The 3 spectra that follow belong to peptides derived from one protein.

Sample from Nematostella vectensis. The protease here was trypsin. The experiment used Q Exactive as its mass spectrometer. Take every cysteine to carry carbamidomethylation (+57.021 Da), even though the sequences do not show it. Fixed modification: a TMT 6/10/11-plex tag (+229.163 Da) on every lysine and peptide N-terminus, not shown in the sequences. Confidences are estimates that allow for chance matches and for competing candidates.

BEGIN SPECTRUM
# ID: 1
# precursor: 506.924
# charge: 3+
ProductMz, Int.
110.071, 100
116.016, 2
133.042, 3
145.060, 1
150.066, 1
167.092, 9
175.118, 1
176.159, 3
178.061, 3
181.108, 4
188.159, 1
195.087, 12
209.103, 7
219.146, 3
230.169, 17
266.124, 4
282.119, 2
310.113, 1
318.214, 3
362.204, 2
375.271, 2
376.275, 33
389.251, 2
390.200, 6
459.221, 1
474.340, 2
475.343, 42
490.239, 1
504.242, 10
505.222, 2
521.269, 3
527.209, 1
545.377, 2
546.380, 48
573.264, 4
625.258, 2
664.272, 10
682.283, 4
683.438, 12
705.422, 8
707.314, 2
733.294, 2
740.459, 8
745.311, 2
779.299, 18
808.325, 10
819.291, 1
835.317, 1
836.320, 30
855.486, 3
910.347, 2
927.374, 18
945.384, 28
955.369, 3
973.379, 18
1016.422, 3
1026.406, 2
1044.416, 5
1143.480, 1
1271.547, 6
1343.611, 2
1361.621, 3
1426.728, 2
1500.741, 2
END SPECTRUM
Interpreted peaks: 376.275 = y1, 475.343 = y2, 546.380 = y3, 683.438 = y4, 740.459 = y5, 855.486 = y6, 390.200 = b1, 504.242 = b2, 664.272 = b3, 779.299 = b4, 836.320 = b5, 973.379 = b6, 1044.416 = b7, 1143.480 = b8, 819.291 = b5-NH3, 955.369 = b6-H2O, 1026.406 = b7-H2O, 362.204 = a1, 808.325 = a5, 945.384 = a6, 1016.422 = a7, 167.092 = int. GH-CO, 181.108 = int. HA-CO, 195.087 = int. GH, 209.103 = int. HA, 266.124 = int. GHA, 310.113 = int. N(deam)GH, 110.071 = Imm-H, 133.042 = Imm-C(cam), 230.169 = intact tag
What it could be:
* CNCN(deam)GHAVK - almost certain, 99%

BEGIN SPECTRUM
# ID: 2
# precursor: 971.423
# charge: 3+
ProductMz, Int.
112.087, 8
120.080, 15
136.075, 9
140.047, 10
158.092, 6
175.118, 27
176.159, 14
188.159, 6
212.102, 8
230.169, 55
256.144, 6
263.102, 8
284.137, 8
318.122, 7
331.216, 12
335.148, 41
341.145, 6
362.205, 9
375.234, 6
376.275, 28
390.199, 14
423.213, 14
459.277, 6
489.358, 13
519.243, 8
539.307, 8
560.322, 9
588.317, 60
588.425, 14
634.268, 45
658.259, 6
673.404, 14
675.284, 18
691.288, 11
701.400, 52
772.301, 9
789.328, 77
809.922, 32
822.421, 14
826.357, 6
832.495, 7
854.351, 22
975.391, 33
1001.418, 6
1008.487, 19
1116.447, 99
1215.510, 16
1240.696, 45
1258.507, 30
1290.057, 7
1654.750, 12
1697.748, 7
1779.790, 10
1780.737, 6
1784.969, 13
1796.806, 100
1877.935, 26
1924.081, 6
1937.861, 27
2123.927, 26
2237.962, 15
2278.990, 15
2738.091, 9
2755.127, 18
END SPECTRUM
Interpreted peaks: 175.118 = y1, 335.148 = y2, 675.284 = y5, 789.328 = y6, 975.391 = y8, 1258.507 = y11, 1697.748 = y14, 1796.806 = y15, 2278.990 = y19, 390.199 = b1, 519.243 = b2, 634.268 = b3, 691.288 = b4, 854.351 = b5, 1001.418 = b6, 1116.447 = b7, 1215.510 = b8, 1654.750 = b11, 1937.861 = b14, 2123.927 = b16, 2237.962 = b17, 158.092 = y1-NH3, 318.122 = y2-NH3, 658.259 = y5-NH3, 772.301 = y6-NH3, 1779.790 = y15-NH3, 362.205 = a1, 826.357 = a5, 212.102 = int. NP, 256.144 = int. PW-CO, 263.102 = int. FD, 284.137 = int. PW, 341.145 = int. PNE, 539.307 = int. VPWR, 112.087 = Imm-R-NH3, 120.080 = Imm-F, 136.075 = Imm-Y, 230.169 = intact tag
What it could be:
* CQ(deam)DGYFDVPWRPADADNPNECR - almost certain, 99%

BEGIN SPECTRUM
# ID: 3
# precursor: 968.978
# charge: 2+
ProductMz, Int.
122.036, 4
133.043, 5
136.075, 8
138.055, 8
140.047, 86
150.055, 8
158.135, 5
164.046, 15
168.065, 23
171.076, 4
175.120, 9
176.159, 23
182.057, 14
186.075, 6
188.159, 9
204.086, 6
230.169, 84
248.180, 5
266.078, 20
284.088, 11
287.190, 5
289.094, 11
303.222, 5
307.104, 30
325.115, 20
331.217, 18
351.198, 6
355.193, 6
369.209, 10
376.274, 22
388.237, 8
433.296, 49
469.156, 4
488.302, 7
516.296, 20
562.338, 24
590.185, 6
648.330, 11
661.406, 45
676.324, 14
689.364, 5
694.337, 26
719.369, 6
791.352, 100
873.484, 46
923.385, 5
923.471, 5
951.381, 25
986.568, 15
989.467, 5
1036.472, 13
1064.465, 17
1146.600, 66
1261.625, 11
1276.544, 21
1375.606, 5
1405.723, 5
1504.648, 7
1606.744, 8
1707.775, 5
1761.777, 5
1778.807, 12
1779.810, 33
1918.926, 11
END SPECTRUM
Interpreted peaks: 376.274 = y1, 433.296 = y2, 562.338 = y3, 661.406 = y4, 873.484 = y6, 986.568 = y7, 1146.600 = y8, 1261.625 = y9, 1606.744 = y12, 331.217 = b1, 388.237 = b2, 516.296 = b3, 676.324 = b4, 791.352 = b5, 951.381 = b6, 1064.465 = b7, 1276.544 = b9, 1375.606 = b10, 1504.648 = b11, 303.222 = a1, 488.302 = a3, 648.330 = a4, 923.385 = a6, 1036.472 = a7, 289.094 = int. QC, 133.043 = Imm-C(cam), 230.169 = intact tag
What it could be:
* TGQCN(deam)CLPDVEGK - almost certain, 99%

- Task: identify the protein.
  Laminin subunit beta-1 (NEMVEDRAFT_v1g187372, A7S9X8).